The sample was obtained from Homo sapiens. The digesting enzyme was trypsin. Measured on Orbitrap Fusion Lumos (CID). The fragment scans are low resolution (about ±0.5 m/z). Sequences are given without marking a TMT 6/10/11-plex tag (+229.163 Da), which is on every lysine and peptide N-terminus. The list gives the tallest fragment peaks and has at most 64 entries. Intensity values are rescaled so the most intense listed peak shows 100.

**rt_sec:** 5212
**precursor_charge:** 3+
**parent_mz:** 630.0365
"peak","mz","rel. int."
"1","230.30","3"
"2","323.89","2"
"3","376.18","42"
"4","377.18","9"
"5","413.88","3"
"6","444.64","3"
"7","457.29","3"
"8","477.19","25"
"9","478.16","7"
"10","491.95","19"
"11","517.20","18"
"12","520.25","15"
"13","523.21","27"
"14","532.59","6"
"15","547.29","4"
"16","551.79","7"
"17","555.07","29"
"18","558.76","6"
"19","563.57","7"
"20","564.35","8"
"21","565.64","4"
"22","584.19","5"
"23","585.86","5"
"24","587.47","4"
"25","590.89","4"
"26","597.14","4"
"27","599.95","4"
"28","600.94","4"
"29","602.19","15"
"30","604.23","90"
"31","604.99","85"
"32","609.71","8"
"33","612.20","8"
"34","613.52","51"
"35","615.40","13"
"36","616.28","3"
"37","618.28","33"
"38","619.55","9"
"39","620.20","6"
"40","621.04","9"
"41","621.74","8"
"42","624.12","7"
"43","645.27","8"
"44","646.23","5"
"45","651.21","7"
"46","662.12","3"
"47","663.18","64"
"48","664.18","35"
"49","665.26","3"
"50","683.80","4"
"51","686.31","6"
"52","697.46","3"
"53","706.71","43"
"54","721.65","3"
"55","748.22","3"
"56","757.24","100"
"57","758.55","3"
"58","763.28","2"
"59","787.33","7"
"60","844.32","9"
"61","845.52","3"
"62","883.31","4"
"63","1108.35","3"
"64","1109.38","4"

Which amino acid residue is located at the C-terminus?
The residue is lysine (K).

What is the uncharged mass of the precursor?
The calculation (m/z − 1.00728) × 3 returns 1887.088 Da.

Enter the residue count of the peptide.
13 amino acid residues.

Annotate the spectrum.
376.18: y1 +K
477.19: y2 +T
663.18: y3 +W
457.29: b2 +VQ
883.31: b6
491.95: b7²⁺ +V
520.25: b8²⁺ +G
613.52: b10²⁺ +SV
706.71: b11²⁺ +W
757.24: b12²⁺ +T
645.27: y3-H2O
615.40: y9-H2O²⁺
604.23: b10-H2O²⁺
377.18: y1 iso1
478.16: y2 iso1
664.18: y3 iso1

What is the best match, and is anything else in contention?
VQPSELVGSVWTK (very strong, 99%)